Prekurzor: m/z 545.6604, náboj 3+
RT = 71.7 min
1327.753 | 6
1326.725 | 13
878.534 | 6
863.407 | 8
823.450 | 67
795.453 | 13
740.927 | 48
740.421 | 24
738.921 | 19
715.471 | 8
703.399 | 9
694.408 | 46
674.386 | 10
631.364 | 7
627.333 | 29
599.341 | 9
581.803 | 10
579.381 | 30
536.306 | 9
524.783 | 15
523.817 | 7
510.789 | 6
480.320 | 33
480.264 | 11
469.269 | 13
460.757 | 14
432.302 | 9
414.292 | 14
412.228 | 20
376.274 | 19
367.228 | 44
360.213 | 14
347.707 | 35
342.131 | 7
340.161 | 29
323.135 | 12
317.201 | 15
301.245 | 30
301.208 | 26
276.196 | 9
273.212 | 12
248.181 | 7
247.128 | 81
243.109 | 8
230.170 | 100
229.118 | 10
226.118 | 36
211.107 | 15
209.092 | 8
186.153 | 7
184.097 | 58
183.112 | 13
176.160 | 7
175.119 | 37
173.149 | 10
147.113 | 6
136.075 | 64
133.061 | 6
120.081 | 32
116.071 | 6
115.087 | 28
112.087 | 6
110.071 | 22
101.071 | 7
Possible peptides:
#1 [TMT6plex]-SYFLYSK[TMT6plex]LR (confidence 99%)
Elemental formula: C73[13C]8H125N15[15N]2O18 | Theoretical neutral mass: 1633.9598 Da | Intensity explained: 26% | Backbone bonds with an ion: 6 of 8 | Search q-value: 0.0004 | Residues whose order the peaks leave open: Y5-K7
Identified fragments: y1 = 175.12, b1 = 317.20, b2 = 480.26, b3 = 627.33, b4 = 740.42, b7 2+ = 674.39, y4-NH3 = 715.47, y5-NH3 = 878.53, a3 = 599.34, immonium R-NH3 = 112.09, immonium F = 120.08, immonium Y = 136.08, tag ion = 230.17

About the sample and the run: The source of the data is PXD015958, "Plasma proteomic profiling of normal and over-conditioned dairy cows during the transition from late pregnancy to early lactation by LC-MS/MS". The sample was prepared from Bos taurus. Experimental condition: strain: Holstein; material: blood plasma. Cleavage enzyme: trypsin. Instrument for these spectra: Q Exactive Plus.